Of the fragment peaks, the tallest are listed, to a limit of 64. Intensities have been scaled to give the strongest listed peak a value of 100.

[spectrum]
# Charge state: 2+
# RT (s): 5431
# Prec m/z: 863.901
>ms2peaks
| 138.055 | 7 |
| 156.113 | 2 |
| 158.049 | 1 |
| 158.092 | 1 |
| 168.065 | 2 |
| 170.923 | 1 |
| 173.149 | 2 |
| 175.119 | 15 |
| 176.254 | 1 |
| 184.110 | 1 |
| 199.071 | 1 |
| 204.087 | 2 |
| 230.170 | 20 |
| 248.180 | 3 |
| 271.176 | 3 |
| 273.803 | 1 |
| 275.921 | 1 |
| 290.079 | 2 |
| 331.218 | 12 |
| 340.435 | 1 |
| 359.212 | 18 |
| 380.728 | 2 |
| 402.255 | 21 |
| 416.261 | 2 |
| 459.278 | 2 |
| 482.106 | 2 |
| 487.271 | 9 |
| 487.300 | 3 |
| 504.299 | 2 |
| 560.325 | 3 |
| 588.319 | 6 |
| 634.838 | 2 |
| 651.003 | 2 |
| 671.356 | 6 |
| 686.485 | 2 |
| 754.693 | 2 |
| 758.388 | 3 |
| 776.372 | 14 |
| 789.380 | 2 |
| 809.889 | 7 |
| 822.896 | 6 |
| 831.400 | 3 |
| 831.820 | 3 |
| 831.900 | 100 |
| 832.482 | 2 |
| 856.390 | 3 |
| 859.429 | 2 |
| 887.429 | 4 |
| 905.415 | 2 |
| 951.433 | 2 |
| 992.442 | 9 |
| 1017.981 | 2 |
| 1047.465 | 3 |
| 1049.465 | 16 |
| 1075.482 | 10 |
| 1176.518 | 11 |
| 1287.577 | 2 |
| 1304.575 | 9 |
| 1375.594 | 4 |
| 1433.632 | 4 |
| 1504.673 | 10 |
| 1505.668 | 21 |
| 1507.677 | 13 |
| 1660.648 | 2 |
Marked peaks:
* 158.092 = y1-NH3
* 175.119 = y1
* 230.170 = whole tag
* 271.176 = y2-NH3
* 331.218 = a1
* 359.212 = b1
* 416.261 = y4
* 459.278 = a2
* 487.271 = b2
* 487.300 = y5
* 560.325 = a3
* 588.319 = b3
* 671.356 = b4-CH4SO
* 758.388 = b5-CH4SO
* 776.372 = y7
* 831.900 = p-CH4SO(2+)
* 887.429 = b6-CH4SO
* 905.415 = y8
* 951.433 = b6
* 992.442 = y9
* 1047.465 = b7-CH4SO
* 1075.482 = y10-CH4SO
* 1375.594 = b11-CH4SO
First choice: [TMT6plex]-EQTM[Oxidation]SEC[Carbamidomethyl]EAGALR (confidence 99%)
Mods: a TMT 6/10/11-plex tag on the N-terminus, oxidation on M4 and carbamidomethylation on C7; Share of listed intensity explained: 58%; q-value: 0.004; Source protein: Complement component C7 (C7, P10643); Protein positions: 812-824; Neutral mass: 1725.787 Da; Order not fixed by the main ion series: C7-E8, G10-L12

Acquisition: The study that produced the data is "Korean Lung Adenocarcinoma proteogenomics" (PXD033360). organism=Homo sapiens. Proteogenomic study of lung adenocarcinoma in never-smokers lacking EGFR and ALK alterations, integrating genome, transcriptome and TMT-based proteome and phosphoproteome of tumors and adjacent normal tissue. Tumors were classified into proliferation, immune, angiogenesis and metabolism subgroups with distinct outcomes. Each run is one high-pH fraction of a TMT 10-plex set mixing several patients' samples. Experimental condition: material: lung tissue; clinical group: never-smoker lung adenocarcinoma without EGFR or ALK alteration; extract: tryptic peptides, high-pH reversed-phase fraction, global proteome; fraction: 1. Proteolysis: trypsin. MS2 spectra: HCD, acquired on Q Exactive.